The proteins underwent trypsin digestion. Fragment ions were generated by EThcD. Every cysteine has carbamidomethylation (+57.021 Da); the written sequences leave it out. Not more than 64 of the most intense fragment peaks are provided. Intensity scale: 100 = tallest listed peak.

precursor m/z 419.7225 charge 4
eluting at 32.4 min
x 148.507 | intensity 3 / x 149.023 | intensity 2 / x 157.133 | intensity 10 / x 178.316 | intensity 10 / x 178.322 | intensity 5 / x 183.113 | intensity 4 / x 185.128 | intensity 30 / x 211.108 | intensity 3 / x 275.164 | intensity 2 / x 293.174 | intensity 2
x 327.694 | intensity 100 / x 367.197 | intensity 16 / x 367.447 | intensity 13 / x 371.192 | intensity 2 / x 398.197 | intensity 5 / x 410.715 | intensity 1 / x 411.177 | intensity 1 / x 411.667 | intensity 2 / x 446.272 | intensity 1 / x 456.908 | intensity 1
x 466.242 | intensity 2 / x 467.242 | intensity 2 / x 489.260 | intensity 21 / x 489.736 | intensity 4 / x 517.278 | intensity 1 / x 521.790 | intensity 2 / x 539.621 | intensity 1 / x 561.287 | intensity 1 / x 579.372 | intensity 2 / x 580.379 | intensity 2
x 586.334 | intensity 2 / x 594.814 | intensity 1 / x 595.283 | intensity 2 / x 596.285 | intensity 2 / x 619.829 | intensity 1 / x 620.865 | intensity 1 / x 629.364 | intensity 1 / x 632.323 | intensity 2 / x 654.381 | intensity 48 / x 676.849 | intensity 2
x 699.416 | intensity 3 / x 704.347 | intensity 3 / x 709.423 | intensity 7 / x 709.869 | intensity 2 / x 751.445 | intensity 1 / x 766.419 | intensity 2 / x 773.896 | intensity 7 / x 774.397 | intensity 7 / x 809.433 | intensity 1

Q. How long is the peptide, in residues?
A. Peptide length = 15 residues.

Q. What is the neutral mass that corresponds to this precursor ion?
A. Evaluating 4 × (m/z − 1.00728) gives 1674.861 Da.

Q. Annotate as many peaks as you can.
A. 456.908 (y12+++), 367.197 (y13++++ +P), 586.334 (z5), 699.416 (z6 +L), 619.829 (z11++), 676.849 (z12++ +N), 211.108 (b2 +(pyro)-QV), 704.347 (c7), 489.736 (c9++ +HH), 709.869 (c13++), 773.896 (c14++ +Q), 183.113 (a2), 367.447 (y13++++ 13C), 774.397 (c14++ 13C)

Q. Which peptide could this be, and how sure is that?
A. (pyro)-QVPNAGHHHLLVDQK
Match probability: 0.99